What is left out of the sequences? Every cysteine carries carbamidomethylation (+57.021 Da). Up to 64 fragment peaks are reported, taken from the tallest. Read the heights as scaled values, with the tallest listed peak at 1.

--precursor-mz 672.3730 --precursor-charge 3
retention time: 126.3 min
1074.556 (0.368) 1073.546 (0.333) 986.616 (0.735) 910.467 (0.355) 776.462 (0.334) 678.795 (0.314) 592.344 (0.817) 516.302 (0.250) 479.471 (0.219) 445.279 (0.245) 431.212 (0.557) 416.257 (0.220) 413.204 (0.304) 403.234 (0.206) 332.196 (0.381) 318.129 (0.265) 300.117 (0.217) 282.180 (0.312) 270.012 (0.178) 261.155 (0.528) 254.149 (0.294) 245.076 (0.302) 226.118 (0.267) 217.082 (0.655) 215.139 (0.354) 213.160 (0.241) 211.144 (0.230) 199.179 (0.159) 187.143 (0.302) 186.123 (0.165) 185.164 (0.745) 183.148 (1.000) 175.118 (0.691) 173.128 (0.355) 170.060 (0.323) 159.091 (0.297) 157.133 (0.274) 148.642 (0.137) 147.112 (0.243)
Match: ITDTLIDEQPLAIFAINK
Estimated confidence: probable
Close rivals: none in contention
PTMs: none | Mass error: -0.7 ppm | Explained intensity: 36% | Bonds covered: 7 of 17 | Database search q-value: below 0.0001 | Protein match: FAS1 domain-containing protein (LOC100814766, I1KYK0) | Protein positions: 303-320 | Measured neutral mass: 2014.097 Da | Order not fixed by the main ion series: I1-T2, D3-T4, L5-L11, A12-I13, A15-I16
Assignments: y1+ (147.112) | a2+ (187.143) | b2+ (215.139) | y2+ (261.155) | internal PLA (282.180) | internal TDT-H2O (300.117) | internal TDT (318.129) | internal AIF (332.196) | internal AIFA (403.234) | b4-H2O+ (413.204) | b4+ (431.212) | y4+ (445.279) | y5+ (592.344) | y7+ (776.462)

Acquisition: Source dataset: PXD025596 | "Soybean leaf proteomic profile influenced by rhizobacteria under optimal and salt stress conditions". Species: Glycine max. enzyme=trypsin. Instrument for these spectra: Q Exactive HF.